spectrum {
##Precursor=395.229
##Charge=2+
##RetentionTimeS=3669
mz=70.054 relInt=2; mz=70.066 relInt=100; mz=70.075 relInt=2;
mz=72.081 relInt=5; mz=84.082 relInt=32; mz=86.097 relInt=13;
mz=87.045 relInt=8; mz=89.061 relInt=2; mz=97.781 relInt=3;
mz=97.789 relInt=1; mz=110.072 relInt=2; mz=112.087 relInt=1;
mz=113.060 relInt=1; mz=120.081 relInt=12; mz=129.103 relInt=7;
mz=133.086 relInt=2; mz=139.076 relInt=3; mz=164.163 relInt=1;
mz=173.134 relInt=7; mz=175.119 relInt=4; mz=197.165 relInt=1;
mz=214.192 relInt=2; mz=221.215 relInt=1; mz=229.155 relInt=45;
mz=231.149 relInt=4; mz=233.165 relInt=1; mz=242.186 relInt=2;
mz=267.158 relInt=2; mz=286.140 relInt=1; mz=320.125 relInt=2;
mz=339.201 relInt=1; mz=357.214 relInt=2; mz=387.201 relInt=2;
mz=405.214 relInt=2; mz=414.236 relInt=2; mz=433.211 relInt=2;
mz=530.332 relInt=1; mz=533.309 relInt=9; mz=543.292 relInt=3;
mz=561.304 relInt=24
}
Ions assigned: 70.07 = immonium P; 84.08 = immonium K-NH3; 86.10 = immonium L/I; 120.08 = immonium F; 214.19 = a2; 229.16 = y2; 242.19 = b2; 286.14 = int. LDG; 320.13 = int. DGF; 339.20 = b3-H2O; 357.21 = b3; 414.24 = b4; 433.21 = int. LDGF; 533.31 = a5; 543.29 = b5-H2O; 561.30 = b5
Best hit: KLDGFPL [0.90]
Modifications: none
Elemental formula: C38H60N8O10
Monoisotopic mass: 788.4432 Da
Intensity explained: 79%
Bonds covered: 4 of 6
Protein: U2 small nuclear ribonucleoprotein A' (SNRPA1, P09661)
Precursor neutral mass: 788.443 Da
Peptide ends: one end was not made by the enzyme
Stretches of unproven order: K1-L2, P6-L7

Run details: Species: Homo sapiens. The sample: strain: HEK293; material: cell lysate; extract: GFP-Trap affinity pull-down. Digested with trypsin. Recorded with HCD fragmentation (instrument: Q Exactive HF-X).